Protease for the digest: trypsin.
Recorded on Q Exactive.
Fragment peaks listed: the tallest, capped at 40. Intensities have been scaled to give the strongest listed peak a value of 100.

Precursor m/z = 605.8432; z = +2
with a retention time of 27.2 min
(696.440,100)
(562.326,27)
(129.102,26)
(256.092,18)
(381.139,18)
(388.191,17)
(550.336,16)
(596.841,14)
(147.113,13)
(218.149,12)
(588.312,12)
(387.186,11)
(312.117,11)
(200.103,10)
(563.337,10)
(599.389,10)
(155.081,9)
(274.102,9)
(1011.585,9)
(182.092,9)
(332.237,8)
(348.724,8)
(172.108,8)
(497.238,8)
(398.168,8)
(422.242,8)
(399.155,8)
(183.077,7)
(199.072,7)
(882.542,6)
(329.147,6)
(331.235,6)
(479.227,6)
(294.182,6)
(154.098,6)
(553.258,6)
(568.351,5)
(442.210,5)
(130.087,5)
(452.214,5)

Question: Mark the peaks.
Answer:
m/z 147.113: y(1)
m/z 599.389: y(5)
m/z 696.440: y(6)
m/z 348.724: y(6)(2+)
m/z 882.542: y(8)
m/z 1011.585: y(9)
m/z 200.103: b(2)
m/z 329.147: b(3)
m/z 129.102: y(1)-18
m/z 130.087: y(1)-17
m/z 182.092: b(2)-18
m/z 183.077: b(2)-17
m/z 312.117: b(3)-17
m/z 398.168: b(4)-18
m/z 399.155: b(4)-17
m/z 497.238: b(5)-18
m/z 172.108: a(2)
m/z 596.841: prec-18(2+)
m/z 294.182: internal VPP
m/z 387.186: internal AESV
m/z 422.242: internal PPVQ
m/z 550.336: internal PPVQK

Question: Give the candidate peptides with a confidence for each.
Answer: QAESVPPVQKK
ID confidence: 99%
Alternatives: none close

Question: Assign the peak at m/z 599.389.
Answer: m/z 599.389 represents y(5), namely the last 5 residues (PVQKK), charge 1+.

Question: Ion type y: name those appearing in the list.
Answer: y1, y5, y6, y8 and y9.

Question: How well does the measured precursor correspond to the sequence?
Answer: The error is +0.1 ppm relative to the theoretical m/z of 605.8431.